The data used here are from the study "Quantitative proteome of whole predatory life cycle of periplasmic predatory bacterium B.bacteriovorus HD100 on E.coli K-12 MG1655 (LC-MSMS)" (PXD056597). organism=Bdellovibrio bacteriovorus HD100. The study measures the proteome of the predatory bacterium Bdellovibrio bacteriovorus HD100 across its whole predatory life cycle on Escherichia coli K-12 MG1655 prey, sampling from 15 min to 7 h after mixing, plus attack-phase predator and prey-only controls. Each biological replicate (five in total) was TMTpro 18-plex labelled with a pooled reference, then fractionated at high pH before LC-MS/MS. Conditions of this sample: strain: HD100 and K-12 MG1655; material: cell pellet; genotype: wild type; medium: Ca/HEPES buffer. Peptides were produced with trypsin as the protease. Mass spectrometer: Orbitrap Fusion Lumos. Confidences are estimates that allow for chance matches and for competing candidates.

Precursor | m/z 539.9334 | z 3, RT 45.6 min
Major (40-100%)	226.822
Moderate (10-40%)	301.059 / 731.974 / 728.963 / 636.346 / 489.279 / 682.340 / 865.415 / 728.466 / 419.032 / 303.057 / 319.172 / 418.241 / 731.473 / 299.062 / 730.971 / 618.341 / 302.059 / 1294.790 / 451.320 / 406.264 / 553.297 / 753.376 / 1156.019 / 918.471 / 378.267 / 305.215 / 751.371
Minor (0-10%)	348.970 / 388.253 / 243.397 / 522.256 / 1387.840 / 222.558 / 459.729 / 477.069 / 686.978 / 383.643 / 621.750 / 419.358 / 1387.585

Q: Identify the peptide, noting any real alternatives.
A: [TMTpro]-TM[Oxidation]EANDFAVGSR - 0.99

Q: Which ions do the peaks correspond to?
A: 319.172 y3, 418.241 y4, 489.279 y5, 636.346 y6, 751.371 y7, 865.415 y8, 406.264 b1, 553.297 b2, 682.340 b3, 753.376 b4, 618.341 y6-H2O, 459.729 y9-H2O(2+), 378.267 a1, 305.215 cleaved tag

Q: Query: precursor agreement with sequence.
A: That is an error of -0.3 ppm, since the calculated m/z is 539.9336.

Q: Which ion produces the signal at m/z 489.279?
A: The annotation at m/z 489.279 is y5, which stands for the last 5 residues (AVGSR), charge 1+.